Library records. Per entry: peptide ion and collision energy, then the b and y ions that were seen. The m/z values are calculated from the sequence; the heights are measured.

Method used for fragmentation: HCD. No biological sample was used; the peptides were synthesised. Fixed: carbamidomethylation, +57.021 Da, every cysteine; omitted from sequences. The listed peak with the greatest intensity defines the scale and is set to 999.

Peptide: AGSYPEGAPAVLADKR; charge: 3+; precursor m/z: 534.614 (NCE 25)
129.066 17 b2
152.111 6 y2++
175.119 6 y1
216.098 59 b3
245.143 1 y4++
301.685 6 y5++
303.214 53 y2
379.161 35 b4
418.241 5 y3
435.264 21 y8++
470.782 4 y9++
476.214 2 b5
489.278 13 y4
499.293 39 y10++
563.814 40 y11++
602.362 19 y5
605.257 3 b6
612.341 999 y12++
662.278 1 b7
693.872 46 y13++
701.430 5 y6
733.315 2 b8
737.388 21 y14++
765.899 16 y15++
772.468 3 y7
869.520 51 y8
901.405 2 b10
940.557 2 y9
997.579 13 y10
1000.473 1 b11
1126.621 3 y11
1223.674 1 y12
1299.622 1 b14

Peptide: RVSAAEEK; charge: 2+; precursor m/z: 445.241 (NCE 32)
147.113 999 y1
276.155 387 y2
485.283 339 b5
614.326 840 b6
634.304 93 y6
743.368 572 b7

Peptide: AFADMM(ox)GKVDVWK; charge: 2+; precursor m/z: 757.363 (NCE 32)
147.113 506 y1
219.113 999 b2
290.150 97 b3
333.192 597 y2
405.177 271 b4
432.261 284 y3
547.287 147 y4
555.278 208 y9++
612.791 108 y10++
646.356 97 y5
648.310 301 y11++
721.844 91 y12++
831.472 483 y7
978.508 206 y8
1082.464 142 b10
1181.533 150 b11
1295.612 141 y11

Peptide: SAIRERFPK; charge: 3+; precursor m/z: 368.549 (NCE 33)
147.113 259 y1
159.076 130 b2
244.166 176 y2
272.160 11 b3
357.206 999 b6++
391.234 44 y3
416.743 359 y6++
428.262 32 b4
430.741 112 b7++
473.285 304 y7++
479.267 44 b8++
508.804 516 y8++
547.335 26 y4
557.304 35 b5
676.378 74 y5
713.405 37 b6

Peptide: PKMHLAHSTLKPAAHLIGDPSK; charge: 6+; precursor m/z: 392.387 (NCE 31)
147.113 261 y1
166.102 217 y3++
226.155 148 b2
234.145 497 y2
247.631 45 b4++
272.483 42 b7+++
304.173 35 b5++
331.198 999 y3
335.176 14 b9+++
339.691 26 b6++
357.195 73 b3
408.221 195 b7++
433.740 18 y8++
451.737 86 b8++
471.599 21 b13+++
494.254 79 b4
495.278 77 b14+++
502.261 167 b9++
503.246 314 y5
512.291 21 y15+++
540.965 422 b15+++
553.304 38 y11++
558.803 74 b10++
578.659 55 b16+++
616.330 90 y6
619.351 30 y18+++
622.850 24 b11++
671.377 19 b12++
678.376 93 b6
729.414 23 y7
742.414 26 b14++
810.943 27 b15++
815.435 30 b7

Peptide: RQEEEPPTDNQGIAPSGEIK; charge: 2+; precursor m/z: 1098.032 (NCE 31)
147.113 93 y1
260.197 209 y2
389.239 33 y3
414.210 68 b3
446.261 131 y4
533.293 44 y5
543.252 157 b4
630.346 999 y6
662.792 37 b11++
672.295 903 b5
691.303 150 b12++
701.383 489 y7
747.845 32 b13++
769.348 63 b6
783.363 38 b14++
871.488 101 y9
967.448 57 b8
968.438 41 b18++
1082.475 414 b9
1113.590 194 y11
1196.518 52 b10
1228.617 32 y12
1324.576 85 b11
1381.598 124 b12
1494.682 251 b13
1523.770 244 y15
1565.719 537 b14
1749.804 27 b16
1935.868 52 b18

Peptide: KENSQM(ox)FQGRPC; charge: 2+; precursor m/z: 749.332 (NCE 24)
179.048 82 y1
258.145 82 b2
276.101 999 y2
372.188 124 b3
432.202 99 y3
459.220 82 b4
489.224 583 y4
587.278 144 b5
611.785 352 b10++
617.282 227 y5
620.763 65 y10++
660.312 190 b11++
685.285 321 y11++
734.314 218 b6
764.351 314 y6
881.382 138 b7
911.386 174 y7
1009.441 227 b8
1039.445 103 y8
1126.477 167 y9
1222.563 335 b10
1240.520 349 y10
1369.562 292 y11